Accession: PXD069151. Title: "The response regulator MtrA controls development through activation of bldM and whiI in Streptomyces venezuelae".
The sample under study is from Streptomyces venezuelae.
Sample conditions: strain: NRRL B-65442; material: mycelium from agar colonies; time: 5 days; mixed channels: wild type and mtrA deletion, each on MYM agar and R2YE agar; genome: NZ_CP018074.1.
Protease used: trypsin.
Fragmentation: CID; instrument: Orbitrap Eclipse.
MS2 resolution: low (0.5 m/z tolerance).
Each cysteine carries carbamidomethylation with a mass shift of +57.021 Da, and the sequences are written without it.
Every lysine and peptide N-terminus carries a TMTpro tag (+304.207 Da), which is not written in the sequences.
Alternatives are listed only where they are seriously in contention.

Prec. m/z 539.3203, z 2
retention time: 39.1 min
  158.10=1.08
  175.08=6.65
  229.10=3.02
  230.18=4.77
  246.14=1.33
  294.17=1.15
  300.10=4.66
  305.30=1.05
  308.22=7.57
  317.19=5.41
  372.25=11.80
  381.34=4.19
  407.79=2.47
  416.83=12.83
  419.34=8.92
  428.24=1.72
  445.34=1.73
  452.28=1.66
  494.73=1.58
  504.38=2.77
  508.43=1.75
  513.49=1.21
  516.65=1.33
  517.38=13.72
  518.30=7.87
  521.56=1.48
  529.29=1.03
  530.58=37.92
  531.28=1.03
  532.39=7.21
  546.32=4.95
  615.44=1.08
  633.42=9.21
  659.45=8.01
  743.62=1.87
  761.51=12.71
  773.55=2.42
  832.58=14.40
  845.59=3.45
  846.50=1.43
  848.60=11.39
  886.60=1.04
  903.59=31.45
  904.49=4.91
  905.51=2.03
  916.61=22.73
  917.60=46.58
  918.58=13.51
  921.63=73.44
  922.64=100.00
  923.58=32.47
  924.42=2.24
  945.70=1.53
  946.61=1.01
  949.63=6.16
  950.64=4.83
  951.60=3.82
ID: NLTQAAR
Conf.: very high
Modified residues: only the fixed ones; Elemental formula: C39[13C]7H81N13[15N]2O14; Monoisotopic mass: 1076.6263 Da; Precursor mass error: -0.2 ppm; Intensity explained: 27%; Backbone bonds with an ion: 6 of 6; Neutral mass: 1076.626 Da
Identified fragments: 175.08 y1 | 317.19 y3 | 546.32 y5 | 659.45 y6 | 419.34 b1 | 532.39 b2 | 633.42 b3 | 761.51 b4 | 832.58 b5 | 903.59 b6 | 229.10 y2-NH3 | 504.38 a2 | 530.58 p-H2O++ | 904.49 b6 isotope